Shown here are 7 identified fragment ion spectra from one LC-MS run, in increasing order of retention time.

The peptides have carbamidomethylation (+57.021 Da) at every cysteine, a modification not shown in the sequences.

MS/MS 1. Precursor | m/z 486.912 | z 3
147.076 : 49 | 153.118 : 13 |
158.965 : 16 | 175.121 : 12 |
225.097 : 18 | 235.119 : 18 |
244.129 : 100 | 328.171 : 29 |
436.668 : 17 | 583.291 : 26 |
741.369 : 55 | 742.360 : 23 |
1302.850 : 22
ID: RGNPTGASHLSHPQ
ID confidence: 0.90
Formula: C60H95N23O20; Cleavages seen: 5 of 13; Species: Madurella mycetomatis; Termini: one end was not made by the enzyme
Marked peaks: y2 = 244.129, b8 = 741.369, y1 = 147.076, b3 = 328.171, b6 = 583.291, internal SH = 225.097, internal HP = 235.119

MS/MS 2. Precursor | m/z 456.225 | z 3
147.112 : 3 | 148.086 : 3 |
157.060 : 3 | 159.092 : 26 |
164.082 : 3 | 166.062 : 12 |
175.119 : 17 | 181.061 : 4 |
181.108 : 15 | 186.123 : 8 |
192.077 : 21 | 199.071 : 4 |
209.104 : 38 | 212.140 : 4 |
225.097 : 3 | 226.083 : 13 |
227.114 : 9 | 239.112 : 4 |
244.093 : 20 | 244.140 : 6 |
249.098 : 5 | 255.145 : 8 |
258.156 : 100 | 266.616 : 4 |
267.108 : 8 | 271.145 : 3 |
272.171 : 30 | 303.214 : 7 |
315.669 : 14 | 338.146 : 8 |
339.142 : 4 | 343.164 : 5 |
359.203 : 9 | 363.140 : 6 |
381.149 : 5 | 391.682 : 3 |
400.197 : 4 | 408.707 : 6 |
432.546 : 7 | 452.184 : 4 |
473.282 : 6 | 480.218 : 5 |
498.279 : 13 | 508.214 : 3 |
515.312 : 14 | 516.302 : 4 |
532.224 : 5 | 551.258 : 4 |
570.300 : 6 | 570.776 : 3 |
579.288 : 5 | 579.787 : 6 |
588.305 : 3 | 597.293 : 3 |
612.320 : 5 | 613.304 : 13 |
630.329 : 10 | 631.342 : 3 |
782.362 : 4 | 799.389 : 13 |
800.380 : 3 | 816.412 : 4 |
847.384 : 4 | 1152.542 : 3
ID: AHENVWN[Deamidated]SRPR
ID confidence: 0.99
Formula: C58H87N21O18; Cleavages seen: 9 of 10; Species: Madurella mycetomatis
Marked peaks: y4(2+) = 258.156, b2 = 209.104, y2 = 272.171, imm(W) = 159.092, internal EN = 244.093, y1 = 175.119, a2 = 181.108, y5(2+) = 315.669, y4-NH3 = 498.279, y5-NH3 = 613.304, y6-NH3 = 799.389, internal EN-H2O = 226.083, y5 = 630.329, internal HE = 267.108, y2-NH3 = 255.145, b3 = 338.146, y10(3+) = 432.546, internal HEN-H2O = 363.140, y6(2+) = 408.707, y9(2+) = 579.787, internal SR = 244.140, internal HEN = 381.149, y5-H2O = 612.320, internal HE-H2O = 249.098, internal HENV = 480.218, internal ENV = 343.164, y6 = 816.412, internal HE-CO = 239.112, b5 = 551.258, b4 = 452.184, y6-NH3(2+) = 400.197, y9-H2O(2+) = 570.776

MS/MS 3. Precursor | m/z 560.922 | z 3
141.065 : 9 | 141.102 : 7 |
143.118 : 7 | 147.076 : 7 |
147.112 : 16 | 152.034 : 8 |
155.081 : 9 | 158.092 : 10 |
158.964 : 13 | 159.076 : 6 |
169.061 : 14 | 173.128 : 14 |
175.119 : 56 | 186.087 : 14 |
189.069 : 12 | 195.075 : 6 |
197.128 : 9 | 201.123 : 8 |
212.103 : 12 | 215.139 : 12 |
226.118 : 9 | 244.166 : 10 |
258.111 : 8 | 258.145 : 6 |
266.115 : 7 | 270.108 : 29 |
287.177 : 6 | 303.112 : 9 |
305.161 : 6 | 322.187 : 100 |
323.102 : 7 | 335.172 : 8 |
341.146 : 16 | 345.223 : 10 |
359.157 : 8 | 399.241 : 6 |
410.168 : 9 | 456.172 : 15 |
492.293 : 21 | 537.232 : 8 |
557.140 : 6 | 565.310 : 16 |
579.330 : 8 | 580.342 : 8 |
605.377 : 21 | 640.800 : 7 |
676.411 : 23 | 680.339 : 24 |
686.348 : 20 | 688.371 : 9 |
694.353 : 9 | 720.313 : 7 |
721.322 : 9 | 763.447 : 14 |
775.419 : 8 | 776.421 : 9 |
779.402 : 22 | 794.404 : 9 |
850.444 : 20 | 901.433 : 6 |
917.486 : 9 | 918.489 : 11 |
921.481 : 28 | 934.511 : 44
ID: MGNPGDADAAVDKDFR with an M+2 precursor
ID confidence: 0.99
Formula: C69H107N21O26S; Cleavages seen: 9 of 15; Species: Madurella mycetomatis
Marked peaks: y2 = 322.187, y1 = 175.119, internal PGD = 270.108, y8 = 921.481, y5 = 680.339, y6 = 779.402, y7 = 850.444, internal PGDA = 341.146, y4 = 565.310, internal PGDAD = 456.172, b2 = 189.069, y1-NH3 = 158.092, b3 = 303.112, internal DKD = 359.157, internal ADA = 258.111, y2-NH3 = 305.161

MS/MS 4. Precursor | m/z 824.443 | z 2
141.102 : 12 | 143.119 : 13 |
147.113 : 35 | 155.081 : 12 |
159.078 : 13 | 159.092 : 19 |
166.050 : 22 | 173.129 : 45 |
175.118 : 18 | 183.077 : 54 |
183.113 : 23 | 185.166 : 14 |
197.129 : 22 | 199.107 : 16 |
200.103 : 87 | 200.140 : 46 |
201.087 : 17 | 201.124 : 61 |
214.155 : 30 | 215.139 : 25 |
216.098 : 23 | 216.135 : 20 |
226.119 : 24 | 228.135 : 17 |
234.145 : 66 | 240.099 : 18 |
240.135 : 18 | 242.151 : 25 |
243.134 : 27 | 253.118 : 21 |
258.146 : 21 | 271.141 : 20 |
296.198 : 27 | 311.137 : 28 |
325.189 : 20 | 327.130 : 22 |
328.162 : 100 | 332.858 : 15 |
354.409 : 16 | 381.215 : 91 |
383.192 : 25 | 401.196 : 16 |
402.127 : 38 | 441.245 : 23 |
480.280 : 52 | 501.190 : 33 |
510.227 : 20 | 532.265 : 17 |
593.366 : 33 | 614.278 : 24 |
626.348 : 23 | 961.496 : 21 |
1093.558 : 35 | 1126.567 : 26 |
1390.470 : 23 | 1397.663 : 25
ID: AQQLIDDNGVIVFSK with an M+1 precursor
ID confidence: 0.99
Formula: C73H119N19O24; Cleavages seen: 9 of 14; Species: Madurella mycetomatis
Marked peaks: b3 = 328.162, y3 = 381.215, b2 = 200.103, y2 = 234.145, b2-NH3 = 183.077, y4 = 480.280, internal DDNG = 402.127, y1 = 147.113, y10 = 1093.558, y5 = 593.366, b3-NH3 = 311.137, b4 = 441.245, y9-NH3 = 961.496, internal NGV = 271.141, y2-H2O = 216.135

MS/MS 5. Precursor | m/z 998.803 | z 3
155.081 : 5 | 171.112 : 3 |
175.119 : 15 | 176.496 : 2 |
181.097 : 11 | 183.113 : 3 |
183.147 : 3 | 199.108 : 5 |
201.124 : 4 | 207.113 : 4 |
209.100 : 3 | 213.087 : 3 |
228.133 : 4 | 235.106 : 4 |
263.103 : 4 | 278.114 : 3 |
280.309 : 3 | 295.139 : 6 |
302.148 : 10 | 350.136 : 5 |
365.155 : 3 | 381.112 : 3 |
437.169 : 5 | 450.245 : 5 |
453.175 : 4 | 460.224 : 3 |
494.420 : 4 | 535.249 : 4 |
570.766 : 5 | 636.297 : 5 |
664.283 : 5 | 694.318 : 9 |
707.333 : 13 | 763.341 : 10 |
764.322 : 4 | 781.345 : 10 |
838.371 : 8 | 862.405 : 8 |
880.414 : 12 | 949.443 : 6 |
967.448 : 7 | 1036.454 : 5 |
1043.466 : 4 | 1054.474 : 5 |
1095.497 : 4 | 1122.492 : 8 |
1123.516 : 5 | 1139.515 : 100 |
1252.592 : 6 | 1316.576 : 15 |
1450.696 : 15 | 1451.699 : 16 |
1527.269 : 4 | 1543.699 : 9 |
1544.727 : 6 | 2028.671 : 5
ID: LQAHDESVSSFDLNPTIPGFMATGSTDR with an M+1 precursor
ID confidence: 0.99
Formula: C128H197N35O46S; Cleavages seen: 15 of 27
Marked peaks: y11 = 1139.515, y14 isotope = 1451.699, b12 = 1316.576, y14 = 1450.696, y1 = 175.119, y7 = 707.333, b8 = 880.414, internal PT-H2O = 181.097, internal PGF = 302.148, b7 = 781.345, b7-H2O = 763.341, b14 = 1543.699, b6 = 694.318, y8 = 838.371, y11-NH3 = 1122.492, b8-H2O = 862.405, b9 = 967.448, y12 = 1252.592, b9-H2O = 949.443, y6 = 636.297, internal SFD = 350.136, b4 = 450.245, internal PT = 199.108, internal SSFD = 437.169, internal PG = 155.081, b10 = 1054.474, internal AHDE = 453.175, y5 = 535.249, internal FD = 263.103, internal LN = 228.133, internal SF = 235.106, internal SF-CO = 207.113, b7-NH3 = 764.322, internal PT-CO = 171.112

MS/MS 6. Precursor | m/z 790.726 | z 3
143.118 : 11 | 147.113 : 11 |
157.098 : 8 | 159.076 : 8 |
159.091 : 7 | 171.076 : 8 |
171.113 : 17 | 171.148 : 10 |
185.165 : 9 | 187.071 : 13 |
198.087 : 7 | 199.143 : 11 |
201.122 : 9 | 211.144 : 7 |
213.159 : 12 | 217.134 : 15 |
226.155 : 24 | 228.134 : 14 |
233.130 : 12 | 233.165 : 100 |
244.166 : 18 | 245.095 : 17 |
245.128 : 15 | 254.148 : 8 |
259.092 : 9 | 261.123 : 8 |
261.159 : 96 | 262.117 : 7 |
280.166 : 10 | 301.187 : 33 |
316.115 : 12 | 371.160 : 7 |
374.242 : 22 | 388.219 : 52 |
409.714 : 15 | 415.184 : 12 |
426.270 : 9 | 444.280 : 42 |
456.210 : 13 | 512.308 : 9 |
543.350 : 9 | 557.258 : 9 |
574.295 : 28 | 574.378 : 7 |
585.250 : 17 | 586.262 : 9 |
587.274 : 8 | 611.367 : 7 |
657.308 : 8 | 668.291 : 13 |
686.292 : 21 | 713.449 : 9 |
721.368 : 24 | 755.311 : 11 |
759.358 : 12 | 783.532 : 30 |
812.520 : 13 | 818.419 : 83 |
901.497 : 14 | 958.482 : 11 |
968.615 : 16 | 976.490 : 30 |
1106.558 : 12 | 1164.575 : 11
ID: LFLFPKDDETSTGTPFWSGPK
ID confidence: 0.99
Formula: C112H160N24O33; Cleavages seen: 11 of 20; Species: Madurella mycetomatis; Termini: one end was not made by the enzyme
Marked peaks: a2 = 233.165, b2 = 261.159, y7 = 818.419, y4 = 388.219, y3 = 301.187, y9 = 976.490, y5 = 574.295, y6 = 721.368, y2-H2O = 226.155, b3 = 374.242, y2 = 244.166, internal PKDDE = 585.250, y7(2+) = 409.714, internal FP = 245.128, internal FP-CO = 217.134, internal PKDD = 456.210, y9-H2O = 958.482, y11 = 1164.575, y1 = 147.113, internal TG = 159.076, imm(W) = 159.091

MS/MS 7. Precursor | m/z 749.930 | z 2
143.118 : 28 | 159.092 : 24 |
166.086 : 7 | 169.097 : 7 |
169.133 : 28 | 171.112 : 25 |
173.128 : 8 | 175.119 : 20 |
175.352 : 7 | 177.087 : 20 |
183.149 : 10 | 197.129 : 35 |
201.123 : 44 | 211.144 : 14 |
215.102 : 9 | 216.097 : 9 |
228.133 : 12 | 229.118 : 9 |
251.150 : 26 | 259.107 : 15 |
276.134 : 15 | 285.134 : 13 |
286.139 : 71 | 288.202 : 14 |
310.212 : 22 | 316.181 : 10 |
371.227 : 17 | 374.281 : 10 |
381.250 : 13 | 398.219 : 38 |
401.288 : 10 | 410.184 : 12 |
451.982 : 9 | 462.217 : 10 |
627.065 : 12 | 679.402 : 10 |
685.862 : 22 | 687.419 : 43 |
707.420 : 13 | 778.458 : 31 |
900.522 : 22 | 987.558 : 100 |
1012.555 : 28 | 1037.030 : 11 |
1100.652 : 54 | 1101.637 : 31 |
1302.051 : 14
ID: AVDILSNVSQALLR
ID confidence: 0.99
Formula: C65H115N19O21; Cleavages seen: 9 of 13; Species: Madurella mycetomatis; Termini: one end was not made by the enzyme
Marked peaks: y9 = 987.558, b3 = 286.139, y10 = 1100.652, y6 = 687.419, a2 = 143.118, b2 = 171.112, y8 = 900.522, y1 = 175.119, y2 = 288.202, y3 = 401.288

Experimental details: Sample: Madurella mycetomatis. Mycelia grown 7 days in iron-deplete medium, ground in liquid nitrogen, SDS lysis, FASP tryptic digest; 250 ng peptides on Dionex RSLCnano with Q Exactive, 2 h 13 min gradient, Top15 DDA; Proteome Discoverer search. Sample details: strain: MM55; material: mycelia; treatment: iron limitation; time: 7 days; medium: iron-deplete yeast nitrogen base with glucose and glutamine, pH 6.5; extract: SDS lysate, FASP tryptic digest. Enzyme: trypsin. Instrument and fragmentation method: Q Exactive, HCD.